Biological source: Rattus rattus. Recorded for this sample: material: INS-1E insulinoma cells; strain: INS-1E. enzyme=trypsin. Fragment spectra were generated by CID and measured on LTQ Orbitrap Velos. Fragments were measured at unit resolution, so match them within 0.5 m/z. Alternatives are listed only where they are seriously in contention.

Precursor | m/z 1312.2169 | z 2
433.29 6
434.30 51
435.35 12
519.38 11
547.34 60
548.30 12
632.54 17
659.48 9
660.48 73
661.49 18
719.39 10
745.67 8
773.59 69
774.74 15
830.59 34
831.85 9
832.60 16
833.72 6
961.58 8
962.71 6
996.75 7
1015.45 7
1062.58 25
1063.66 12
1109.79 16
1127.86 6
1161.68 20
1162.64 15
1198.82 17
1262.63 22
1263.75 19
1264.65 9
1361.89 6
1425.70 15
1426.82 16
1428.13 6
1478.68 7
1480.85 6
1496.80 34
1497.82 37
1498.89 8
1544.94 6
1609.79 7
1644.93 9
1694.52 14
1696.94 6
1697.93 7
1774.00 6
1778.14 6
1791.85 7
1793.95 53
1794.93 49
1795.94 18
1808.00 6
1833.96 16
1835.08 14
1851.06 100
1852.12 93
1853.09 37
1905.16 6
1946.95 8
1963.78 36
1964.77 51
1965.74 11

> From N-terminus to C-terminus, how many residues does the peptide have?
Number of residues: 21.

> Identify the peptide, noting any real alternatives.
(+304.21)-ELLLGPSIAYTVTELTSQNNR
Conf.: near certain

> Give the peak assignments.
[(1851.06, "y17"), (1852.12, "y17 M+1"), (660.48, "b3"), (773.59, "b4"), (547.34, "b2"), (1793.95, "y16"), (434.30, "b1"), (1794.93, "y16 M+1"), (1497.82, "y13 M+1"), (1496.80, "y13"), (830.59, "b5"), (1062.58, "y9"), (1262.63, "y11"), (1161.68, "y10"), (1263.75, "y11 M+1"), (661.49, "b3 M+1"), (1198.82, "b9"), (632.54, "a3"), (1426.82, "y12 M+1"), (832.60, "y7"), (1109.79, "b8-H2O"), (1833.96, "y17-NH3"), (1425.70, "y12"), (774.74, "b4 M+1"), (1162.64, "y10 M+1"), (1835.08, "y17-NH3 M+1"), (1063.66, "y9 M+1"), (435.35, "b1 M+1"), (548.30, "b2 M+1"), (519.38, "a2"), (719.39, "y6"), (1644.93, "b13-H2O"), (745.67, "a4"), (1946.95, "y18-NH3"), (961.58, "y8"), (1609.79, "y14"), (1478.68, "y13-H2O"), (1697.93, "y15 M+1"), (996.75, "b7-H2O"), (1544.94, "b12-NH3"), (1905.16, "b15"), (1696.94, "y15"), (833.72, "y7 M+1"), (962.71, "y8 M+1"), (1127.86, "b8"), (1774.00, "b14-H2O"), (1361.89, "b10")]

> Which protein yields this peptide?
Conserved oligomeric Golgi complex subunit 3 (Cog3, A0ABK0LEZ8, Rattus norvegicus), residues 406 to 426; it is shared, with other genes numbering 1.

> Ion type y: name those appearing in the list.
y6, y7, y8, y9, y10, y11, y12, y13, y14, y15, y16 and y17.